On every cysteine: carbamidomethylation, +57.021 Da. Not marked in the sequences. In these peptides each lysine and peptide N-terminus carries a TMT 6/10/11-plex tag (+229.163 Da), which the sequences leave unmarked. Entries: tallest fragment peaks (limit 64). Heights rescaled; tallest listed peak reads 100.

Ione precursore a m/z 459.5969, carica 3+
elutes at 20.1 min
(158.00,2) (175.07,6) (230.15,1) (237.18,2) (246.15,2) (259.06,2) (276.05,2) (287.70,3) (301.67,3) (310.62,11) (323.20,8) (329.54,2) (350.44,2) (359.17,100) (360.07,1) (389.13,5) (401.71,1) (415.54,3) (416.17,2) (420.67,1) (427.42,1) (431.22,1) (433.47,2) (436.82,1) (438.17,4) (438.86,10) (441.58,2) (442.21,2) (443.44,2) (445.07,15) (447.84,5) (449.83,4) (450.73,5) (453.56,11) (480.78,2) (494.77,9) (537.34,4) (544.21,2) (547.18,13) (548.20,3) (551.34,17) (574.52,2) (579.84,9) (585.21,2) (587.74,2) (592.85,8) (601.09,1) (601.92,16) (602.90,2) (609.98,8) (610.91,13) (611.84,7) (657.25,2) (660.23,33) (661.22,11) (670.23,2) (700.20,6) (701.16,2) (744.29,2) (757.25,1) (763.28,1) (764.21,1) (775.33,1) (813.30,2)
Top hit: SREDLSALTR [99%]
Mods: only the fixed ones | Molecular formula: C54[13C]4H102N17[15N]O20 | Calculated mass: 1375.7622 Da | Precursor mass error: +4.8 ppm | Share of listed intensity explained: 64% | Bonds covered: 7 of 9 | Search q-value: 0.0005 | Source protein: Tight junction protein ZO-3 (TJP3, O95049) | Location: 591-600 | Order not shown by the fragments: S1-R2, S6-A7
Fragment annotation: b4²⁺ at 359.17, y6 at 660.23, b8²⁺ at 551.34, b9²⁺ at 601.92, a2 at 445.07, y5 at 547.18, prec-H2O³⁺ at 453.56, y6 M+1 at 661.22, b7²⁺ at 494.77, b4-NH3 at 700.20, y1 at 175.07, y3 at 389.13, b3²⁺ at 301.67, b5²⁺ at 415.54, y5 M+1 at 548.20, b2²⁺ at 237.18, y1-NH3 at 158.00, y4-H2O at 442.21, b4-NH3 M+1 at 701.16

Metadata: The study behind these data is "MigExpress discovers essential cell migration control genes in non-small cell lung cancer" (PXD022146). Sampled organism(s): Homo sapiens. The sample: material: cultured cells (cell lysate); medium: RPMI with 10% FBS. Proteins were proteolysed with trypsin. For these measurements the instrument was Orbitrap Fusion Lumos and fragmentation was done by CID. MS2 resolution: low (0.5 m/z tolerance).